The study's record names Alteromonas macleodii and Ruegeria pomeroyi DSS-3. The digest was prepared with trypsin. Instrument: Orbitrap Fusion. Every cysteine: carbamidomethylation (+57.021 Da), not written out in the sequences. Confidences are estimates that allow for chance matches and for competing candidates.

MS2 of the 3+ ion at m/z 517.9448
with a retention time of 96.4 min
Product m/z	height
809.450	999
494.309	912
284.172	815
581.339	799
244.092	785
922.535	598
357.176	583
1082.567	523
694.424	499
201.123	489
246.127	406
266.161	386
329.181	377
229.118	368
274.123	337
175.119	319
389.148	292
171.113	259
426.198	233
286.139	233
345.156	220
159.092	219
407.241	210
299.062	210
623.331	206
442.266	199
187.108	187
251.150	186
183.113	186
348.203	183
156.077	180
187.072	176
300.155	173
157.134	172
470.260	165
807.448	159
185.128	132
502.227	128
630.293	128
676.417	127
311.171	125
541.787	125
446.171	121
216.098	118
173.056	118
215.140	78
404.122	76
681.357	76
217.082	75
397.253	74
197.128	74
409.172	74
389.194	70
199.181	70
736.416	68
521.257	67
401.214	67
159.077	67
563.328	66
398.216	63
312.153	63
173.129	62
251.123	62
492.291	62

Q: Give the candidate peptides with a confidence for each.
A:
1. IGDALCIDISPLHK	0.99

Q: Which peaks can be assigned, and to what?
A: 284.172: y2; 397.253: y3; 494.309: y4; 581.339: y5; 694.424: y6; 809.450: y7; 922.535: y8; 1082.567: y9; 541.787: y9++; 171.113: b2; 286.139: b3; 357.176: b4; 470.260: b5; 630.293: b6; 266.161: y2-H2O; 563.328: y5-H2O; 676.417: y6-H2O; 329.181: a4; 442.266: a5; 157.134: AL-CO internal; 159.077: DA-CO internal; 173.056: GD internal; 173.129: IS-CO internal; 183.113: IS-H2O internal; 185.128: AL internal; 187.072: DA internal; 201.123: IS internal; 229.118: ID internal; 244.092: GDA internal; 246.127: LC-CO internal; 251.150: LH internal; 274.123: LC internal; 300.155: DAL internal; 345.156: ALC internal; 348.203: PLH internal; 389.148: CID internal